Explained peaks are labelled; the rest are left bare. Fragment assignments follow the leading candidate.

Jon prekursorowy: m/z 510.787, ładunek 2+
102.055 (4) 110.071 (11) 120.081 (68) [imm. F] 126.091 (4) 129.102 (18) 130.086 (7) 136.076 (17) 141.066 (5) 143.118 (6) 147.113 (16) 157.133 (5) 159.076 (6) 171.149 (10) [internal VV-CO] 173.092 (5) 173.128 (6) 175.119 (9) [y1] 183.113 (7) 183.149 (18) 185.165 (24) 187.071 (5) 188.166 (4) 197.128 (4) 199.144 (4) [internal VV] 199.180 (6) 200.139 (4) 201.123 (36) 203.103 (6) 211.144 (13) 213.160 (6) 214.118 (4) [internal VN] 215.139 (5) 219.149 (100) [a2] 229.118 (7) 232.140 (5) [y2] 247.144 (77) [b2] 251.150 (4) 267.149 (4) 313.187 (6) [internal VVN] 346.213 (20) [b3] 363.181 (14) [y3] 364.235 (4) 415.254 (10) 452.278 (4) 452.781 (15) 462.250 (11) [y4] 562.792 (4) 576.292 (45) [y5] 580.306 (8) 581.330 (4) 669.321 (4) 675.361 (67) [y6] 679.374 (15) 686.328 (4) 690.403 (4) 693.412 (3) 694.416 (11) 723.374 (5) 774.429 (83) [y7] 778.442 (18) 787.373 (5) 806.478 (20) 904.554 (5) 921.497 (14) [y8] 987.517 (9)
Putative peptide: VFVVNVMGR
Confidence: very strong
Mods: none
Chemical formula: C46H77N13O11S
Intensity explained: 56%
Residues the ladder does not order: none

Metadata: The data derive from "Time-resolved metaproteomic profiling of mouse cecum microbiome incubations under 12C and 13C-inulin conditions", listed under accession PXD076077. Protein digestion was performed with trypsin. Which instrument and fragmentation? Orbitrap Fusion and HCD.